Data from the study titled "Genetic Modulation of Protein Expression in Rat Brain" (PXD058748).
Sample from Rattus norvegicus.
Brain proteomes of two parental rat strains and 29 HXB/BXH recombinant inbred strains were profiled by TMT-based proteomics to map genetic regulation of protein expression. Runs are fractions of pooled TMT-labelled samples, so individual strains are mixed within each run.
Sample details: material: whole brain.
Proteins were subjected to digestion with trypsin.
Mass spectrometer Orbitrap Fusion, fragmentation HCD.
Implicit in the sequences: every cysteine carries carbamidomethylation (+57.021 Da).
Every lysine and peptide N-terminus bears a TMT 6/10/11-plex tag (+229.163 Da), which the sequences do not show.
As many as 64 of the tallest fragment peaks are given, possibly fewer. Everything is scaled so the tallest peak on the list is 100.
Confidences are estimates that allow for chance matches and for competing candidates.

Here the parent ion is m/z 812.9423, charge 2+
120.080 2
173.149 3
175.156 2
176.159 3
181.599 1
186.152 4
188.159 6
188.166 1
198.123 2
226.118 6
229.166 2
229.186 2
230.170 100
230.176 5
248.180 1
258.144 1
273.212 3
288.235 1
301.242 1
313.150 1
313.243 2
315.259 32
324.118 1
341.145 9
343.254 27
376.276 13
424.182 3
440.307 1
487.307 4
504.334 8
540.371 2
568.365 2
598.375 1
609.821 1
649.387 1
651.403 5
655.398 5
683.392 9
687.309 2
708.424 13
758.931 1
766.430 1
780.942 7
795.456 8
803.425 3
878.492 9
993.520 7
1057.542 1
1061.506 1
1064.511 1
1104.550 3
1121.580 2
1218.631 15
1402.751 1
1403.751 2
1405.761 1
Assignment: LPQDM(ox)SGFQK (confidence 0.99)
Mods: oxidation on M5
Chemical formula: C66[13C]8H119N15[15N]2O21S
Calculated monoisotopic mass: 1623.8696 Da
Mass error: +0.3 ppm
Intensity explained: 79%
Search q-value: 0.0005
Observed mass: 1623.870 Da
Peak labels:
| m/z | ion |
|---|---|
| 376.276 | y1 +K |
| 504.334 | y2 +Q |
| 651.403 | y3 +F |
| 708.424 | y4 +G |
| 795.456 | y5 +S |
| 343.254 | b1 +L |
| 440.307 | b2 +P |
| 568.365 | b3 +Q |
| 683.392 | b4 +D |
| 487.307 | y2-17 |
| 878.492 | y6-64 |
| 993.520 | y7-64 |
| 1121.580 | y8-64 |
| 1218.631 | y9-64 |
| 766.430 | b5-64 |
| 315.259 | a1 |
| 540.371 | a3 |
| 655.398 | a4 |
| 780.942 | parent-64^2 |
| 341.145 | internal-PQD |
| 120.080 | imm(F) |
| 230.170 | cleaved tag |